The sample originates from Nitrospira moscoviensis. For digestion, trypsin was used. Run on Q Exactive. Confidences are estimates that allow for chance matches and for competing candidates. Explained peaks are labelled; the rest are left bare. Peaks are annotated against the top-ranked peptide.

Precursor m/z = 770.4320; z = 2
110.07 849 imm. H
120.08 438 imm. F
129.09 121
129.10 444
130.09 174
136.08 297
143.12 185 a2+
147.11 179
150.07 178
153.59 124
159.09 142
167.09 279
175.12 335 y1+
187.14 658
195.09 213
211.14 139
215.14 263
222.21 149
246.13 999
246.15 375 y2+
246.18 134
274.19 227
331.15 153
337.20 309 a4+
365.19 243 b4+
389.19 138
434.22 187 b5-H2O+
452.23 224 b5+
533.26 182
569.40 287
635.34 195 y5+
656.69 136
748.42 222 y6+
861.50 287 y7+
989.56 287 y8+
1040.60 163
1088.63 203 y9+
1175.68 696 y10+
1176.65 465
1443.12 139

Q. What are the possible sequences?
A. GLGHSVQLLFLEAR (confident)

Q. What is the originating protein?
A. Uncharacterized protein (NITMOv2_1240, A0A0K2G9N9), residues 81 to 94.

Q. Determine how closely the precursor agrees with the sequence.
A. Theoretical m/z = 770.4357, thus error = -4.8 ppm.

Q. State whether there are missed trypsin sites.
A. The peptide contains none.